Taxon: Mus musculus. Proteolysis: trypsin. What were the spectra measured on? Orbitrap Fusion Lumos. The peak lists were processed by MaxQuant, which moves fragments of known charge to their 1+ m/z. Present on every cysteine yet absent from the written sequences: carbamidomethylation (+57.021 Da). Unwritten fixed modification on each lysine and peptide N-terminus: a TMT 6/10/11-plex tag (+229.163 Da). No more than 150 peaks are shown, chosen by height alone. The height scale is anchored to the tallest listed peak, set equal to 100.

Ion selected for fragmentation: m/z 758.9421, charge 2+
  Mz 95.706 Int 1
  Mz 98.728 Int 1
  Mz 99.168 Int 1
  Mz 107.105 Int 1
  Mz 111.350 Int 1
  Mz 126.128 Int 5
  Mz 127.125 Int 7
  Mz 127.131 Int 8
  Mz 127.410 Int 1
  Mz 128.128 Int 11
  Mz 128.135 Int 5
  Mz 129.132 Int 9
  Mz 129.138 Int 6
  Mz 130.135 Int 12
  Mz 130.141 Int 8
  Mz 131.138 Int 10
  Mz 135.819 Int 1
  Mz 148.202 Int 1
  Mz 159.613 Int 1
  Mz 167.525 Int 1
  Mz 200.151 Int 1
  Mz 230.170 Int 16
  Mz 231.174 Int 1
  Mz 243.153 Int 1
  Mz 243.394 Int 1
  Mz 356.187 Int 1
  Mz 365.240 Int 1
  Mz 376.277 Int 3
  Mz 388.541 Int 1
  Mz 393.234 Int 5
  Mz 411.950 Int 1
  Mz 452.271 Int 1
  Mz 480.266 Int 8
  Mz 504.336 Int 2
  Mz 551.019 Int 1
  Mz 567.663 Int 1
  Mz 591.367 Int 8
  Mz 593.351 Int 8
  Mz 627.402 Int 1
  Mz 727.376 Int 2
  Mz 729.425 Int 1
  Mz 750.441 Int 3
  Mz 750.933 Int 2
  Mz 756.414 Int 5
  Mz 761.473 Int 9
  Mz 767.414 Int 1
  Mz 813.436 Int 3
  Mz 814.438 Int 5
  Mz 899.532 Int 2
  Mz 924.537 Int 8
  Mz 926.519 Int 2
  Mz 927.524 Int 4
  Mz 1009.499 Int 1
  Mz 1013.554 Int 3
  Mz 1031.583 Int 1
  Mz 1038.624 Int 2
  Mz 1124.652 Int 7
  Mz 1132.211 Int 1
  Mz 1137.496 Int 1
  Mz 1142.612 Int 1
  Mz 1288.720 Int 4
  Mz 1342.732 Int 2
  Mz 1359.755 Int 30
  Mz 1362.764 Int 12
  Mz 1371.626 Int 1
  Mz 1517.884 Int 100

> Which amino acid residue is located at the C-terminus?
K, lysine.

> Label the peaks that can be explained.
y1 = 376.277, y2 = 504.336, y3 = 591.367, y5 = 761.473, y6 = 924.537, y8 = 1124.652, b1 = 393.234, b2 = 480.266, b3 = 593.351, b4 = 756.414, b5 = 813.436, b6 = 926.519, b7 = 1013.554, a1 = 365.240, a2 = 452.271, whole tag = 230.170, reporter = 126.128, reporter = 127.125, reporter = 127.131, reporter = 128.128, reporter = 128.135, reporter = 129.132, reporter = 129.138, reporter = 130.135, reporter = 130.141, reporter = 131.138, whole tag+i = 231.174

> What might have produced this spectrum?
YSLYGISQK
Probability correct: 0.99

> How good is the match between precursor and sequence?
The mass error is -0.4 ppm, as the calculated m/z is 758.9424.

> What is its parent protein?
Peroxisomal acyl-coenzyme A oxidase 1 (Acox1, Q9R0H0), residues 562 to 570 (other genes whose proteins hold it: 1).

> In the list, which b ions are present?
b1, b2, b3, b4, b5, b6 and b7.